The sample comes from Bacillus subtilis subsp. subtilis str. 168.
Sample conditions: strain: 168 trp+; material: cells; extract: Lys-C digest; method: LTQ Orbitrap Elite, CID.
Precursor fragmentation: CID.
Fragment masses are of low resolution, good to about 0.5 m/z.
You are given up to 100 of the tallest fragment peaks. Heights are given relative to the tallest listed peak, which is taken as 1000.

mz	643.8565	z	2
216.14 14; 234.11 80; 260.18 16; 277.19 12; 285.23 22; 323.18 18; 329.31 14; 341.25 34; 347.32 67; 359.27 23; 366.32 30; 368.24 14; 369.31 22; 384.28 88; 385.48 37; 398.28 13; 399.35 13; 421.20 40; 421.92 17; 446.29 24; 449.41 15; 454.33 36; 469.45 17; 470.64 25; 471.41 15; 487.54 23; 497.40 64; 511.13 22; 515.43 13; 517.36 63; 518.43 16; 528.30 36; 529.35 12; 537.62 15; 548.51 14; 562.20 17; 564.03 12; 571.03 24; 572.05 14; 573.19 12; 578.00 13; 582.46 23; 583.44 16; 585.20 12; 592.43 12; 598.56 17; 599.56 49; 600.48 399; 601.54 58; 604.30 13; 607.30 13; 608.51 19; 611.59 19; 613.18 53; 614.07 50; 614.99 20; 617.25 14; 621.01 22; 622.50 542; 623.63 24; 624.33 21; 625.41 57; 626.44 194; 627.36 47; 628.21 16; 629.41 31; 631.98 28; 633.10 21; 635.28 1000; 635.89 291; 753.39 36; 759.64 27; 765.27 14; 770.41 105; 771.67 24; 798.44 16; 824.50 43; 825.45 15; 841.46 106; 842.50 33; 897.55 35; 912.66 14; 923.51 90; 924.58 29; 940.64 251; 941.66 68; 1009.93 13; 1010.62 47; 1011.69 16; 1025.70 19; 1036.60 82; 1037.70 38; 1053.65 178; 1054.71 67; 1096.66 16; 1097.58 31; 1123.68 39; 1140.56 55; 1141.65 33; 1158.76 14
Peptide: (carb)-RQAELEAVISK - 0.55
Identified fragments:
- 234.11: y2
- 347.32: y3
- 446.29: y4
- 517.36: y5
- 518.43: y5 isotope
- 528.30: b4
- 529.35: b4 isotope
- 624.33: b5-NH3
- 629.41: y6-NH3
- 635.28: p-H2O 2+
- 753.39: b6-NH3
- 759.64: y7
- 770.41: b6
- 824.50: b7-NH3
- 825.45: b7-NH3 isotope
- 841.46: b7
- 842.50: b7 isotope
- 923.51: b8-NH3
- 924.58: b8-NH3 isotope
- 940.64: b8
- 1036.60: b9-NH3
- 1037.70: b9-NH3 isotope
- 1053.65: b9
- 1054.71: b9 isotope
- 1123.68: b10-NH3
- 1140.56: b10
- 1141.65: b10 isotope